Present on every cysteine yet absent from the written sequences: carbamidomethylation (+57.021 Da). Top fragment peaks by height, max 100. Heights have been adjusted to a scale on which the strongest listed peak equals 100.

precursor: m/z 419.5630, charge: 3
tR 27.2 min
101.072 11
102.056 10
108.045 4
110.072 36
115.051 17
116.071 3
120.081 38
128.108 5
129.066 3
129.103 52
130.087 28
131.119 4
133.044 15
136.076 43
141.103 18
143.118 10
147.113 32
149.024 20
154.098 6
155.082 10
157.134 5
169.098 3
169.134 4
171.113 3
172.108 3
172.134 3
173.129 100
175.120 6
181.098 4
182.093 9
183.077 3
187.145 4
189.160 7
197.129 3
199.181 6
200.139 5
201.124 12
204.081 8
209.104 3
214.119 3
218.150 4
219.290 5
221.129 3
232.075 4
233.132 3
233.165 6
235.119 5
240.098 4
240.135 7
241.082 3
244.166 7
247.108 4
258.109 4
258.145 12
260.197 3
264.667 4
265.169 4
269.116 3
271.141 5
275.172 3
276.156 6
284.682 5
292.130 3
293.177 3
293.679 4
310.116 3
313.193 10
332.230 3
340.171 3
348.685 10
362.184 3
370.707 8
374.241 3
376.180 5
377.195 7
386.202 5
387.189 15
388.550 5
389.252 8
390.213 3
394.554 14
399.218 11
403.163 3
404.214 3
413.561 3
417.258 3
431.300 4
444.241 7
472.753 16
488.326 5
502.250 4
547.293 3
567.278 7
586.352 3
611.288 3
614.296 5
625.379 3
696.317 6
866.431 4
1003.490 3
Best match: QALFGDHVK[+114.0429]K
Match confidence: 99%
PTMs: a diglycine remnant of ubiquitin on K9 | Molecular formula: C56H89N17O16 | Theoretical neutral mass: 1255.6673 Da | Explained intensity: 32% | Cleavages seen: 6 of 9 | Source protein: Monoacylglycerol lipase ABHD2 (ABHD2, P08910) | Residues: 273-282 | Taxon: Homo sapiens
Explained peaks: 129.103 (y1-H2O) | 120.081 (imm F) | 110.072 (imm H) | 147.113 (y1) | 130.087 (y1-NH3) | 472.753 (y7^2) | 101.072 (a1) | 399.218 (y6^2) | 182.093 (b2-H2O) | 389.252 (y2) | 370.707 (y5^2) | 376.180 (b7-H2O^2) | 614.296 (b6-H2O) | 390.213 (y6-H2O^2) | 310.116 (int. GDH) | 183.077 (b2-NH3) | 625.379 (y4) | 172.108 (a2) | 413.561 (prec-H2O^3)

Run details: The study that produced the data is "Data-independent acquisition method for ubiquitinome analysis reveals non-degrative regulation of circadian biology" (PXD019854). Sample organism: Homo sapiens. Sample details: strain: U2OS; material: cells; treatment: MG132 (proteasome inhibitor); dose: 10 µM; time: 4 h; medium: DMEM with 10% fetal bovine serum; extract: diGly (K-ε-GG) antibody enrichment; fraction: pool P1. Cleavage enzyme: trypsin. Instrument = Q Exactive; fragmentation = HCD.